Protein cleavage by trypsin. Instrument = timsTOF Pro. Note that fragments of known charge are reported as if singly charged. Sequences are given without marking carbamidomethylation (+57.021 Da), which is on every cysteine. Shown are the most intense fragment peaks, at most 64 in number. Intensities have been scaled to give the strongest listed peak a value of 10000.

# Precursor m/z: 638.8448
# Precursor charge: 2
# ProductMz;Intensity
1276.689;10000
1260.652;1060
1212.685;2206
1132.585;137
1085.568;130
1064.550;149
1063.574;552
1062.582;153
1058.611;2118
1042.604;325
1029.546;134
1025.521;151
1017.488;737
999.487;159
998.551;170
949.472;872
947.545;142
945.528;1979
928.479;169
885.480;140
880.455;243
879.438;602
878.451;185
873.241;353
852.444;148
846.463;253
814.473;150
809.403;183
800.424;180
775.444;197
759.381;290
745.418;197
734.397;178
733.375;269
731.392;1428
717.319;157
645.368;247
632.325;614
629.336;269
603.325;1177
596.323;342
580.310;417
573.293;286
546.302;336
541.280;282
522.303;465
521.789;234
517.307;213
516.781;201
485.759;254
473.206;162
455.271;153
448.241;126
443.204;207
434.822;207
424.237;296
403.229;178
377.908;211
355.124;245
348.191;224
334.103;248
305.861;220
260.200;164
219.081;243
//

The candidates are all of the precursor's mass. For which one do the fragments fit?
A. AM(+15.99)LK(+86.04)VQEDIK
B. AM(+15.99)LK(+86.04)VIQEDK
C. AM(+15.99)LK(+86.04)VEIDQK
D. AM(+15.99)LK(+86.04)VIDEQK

Choose A, AM(+15.99)LK(+86.04)VQEDIK.

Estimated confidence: 90%
Marked peaks: b2 219.081, y2 260.200, b4 546.302, y9^2 603.325, y5 632.325, b5 645.368, y6 731.392, y7 945.528, b8-H2O 999.487, b8 1017.488, y8 1058.611, precursor 1276.689